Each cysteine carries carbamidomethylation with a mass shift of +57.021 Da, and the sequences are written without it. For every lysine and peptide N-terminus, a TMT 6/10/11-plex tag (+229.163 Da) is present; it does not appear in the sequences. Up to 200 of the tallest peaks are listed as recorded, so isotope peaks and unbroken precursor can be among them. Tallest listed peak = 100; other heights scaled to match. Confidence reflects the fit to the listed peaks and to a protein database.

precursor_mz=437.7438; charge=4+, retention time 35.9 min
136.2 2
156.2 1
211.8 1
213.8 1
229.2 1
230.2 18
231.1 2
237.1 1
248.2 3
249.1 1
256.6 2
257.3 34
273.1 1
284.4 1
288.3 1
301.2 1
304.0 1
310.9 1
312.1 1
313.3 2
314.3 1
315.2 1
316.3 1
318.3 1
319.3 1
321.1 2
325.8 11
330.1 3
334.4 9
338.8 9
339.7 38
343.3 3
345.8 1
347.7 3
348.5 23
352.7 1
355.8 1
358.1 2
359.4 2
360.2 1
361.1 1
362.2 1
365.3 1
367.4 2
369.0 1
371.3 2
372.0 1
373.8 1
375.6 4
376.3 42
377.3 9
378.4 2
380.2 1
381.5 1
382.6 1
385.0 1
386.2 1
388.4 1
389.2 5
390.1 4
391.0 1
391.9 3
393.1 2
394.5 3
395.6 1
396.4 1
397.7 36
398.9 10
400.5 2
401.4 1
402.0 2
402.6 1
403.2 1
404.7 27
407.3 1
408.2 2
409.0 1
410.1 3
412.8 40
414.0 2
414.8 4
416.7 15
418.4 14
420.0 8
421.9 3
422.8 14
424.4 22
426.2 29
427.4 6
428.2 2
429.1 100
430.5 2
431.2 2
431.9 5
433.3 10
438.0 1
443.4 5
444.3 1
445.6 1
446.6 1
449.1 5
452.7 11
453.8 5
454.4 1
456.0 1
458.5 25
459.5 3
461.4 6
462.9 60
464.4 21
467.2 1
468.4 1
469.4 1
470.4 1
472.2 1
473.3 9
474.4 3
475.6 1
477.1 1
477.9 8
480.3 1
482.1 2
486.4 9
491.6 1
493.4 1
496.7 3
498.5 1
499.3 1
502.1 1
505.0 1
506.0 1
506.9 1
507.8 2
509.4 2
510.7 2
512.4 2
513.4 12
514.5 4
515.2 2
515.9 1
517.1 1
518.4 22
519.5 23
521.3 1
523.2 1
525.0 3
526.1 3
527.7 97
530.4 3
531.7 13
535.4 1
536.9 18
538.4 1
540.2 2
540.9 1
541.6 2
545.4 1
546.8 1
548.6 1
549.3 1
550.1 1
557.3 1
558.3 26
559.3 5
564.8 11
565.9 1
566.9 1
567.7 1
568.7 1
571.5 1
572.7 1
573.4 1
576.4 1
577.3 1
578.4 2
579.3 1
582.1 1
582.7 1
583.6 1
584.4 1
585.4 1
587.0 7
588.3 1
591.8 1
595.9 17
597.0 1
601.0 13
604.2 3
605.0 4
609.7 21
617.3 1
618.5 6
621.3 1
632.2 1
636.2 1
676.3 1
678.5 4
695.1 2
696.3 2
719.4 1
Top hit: LTNHEFTYHK, probability 99%
PTMs: only the fixed ones | Formula: C75[13C]8H124N18[15N]2O21 | Calculated monoisotopic mass: 1746.9459 Da | Error: +0.1 ppm | Share of listed intensity explained: 43% | Organism: Homo sapiens | Order not shown by the fragments: T2-N3
Ion assignments:
ion	m/z
y1	376.3
y2	513.4
y2(2+)	257.3
y3(2+)	338.8
y5(2+)	462.9
y7(2+)	595.9
y7(3+)	397.7
b1	343.3
b3	558.3
b4(2+)	348.5
b5(2+)	412.8
b6(2+)	486.4
b7(2+)	536.9
b9(3+)	458.5
b2-H2O	426.2
a3	530.4
y6(2+) or b7-H2O(2+)	527.7
prec-H2O(4+)	433.3
immonium Y	136.2
y1 M+1	377.3
b2-H2O M+1	427.4
y2 M+1	514.5
b3 M+1	559.3

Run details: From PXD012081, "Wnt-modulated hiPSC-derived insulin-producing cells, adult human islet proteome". The sample was prepared from Homo sapiens. Protein cleavage by trypsin. Acquisition: CID on Orbitrap Fusion. Fragment m/z values are accurate only to about 0.5.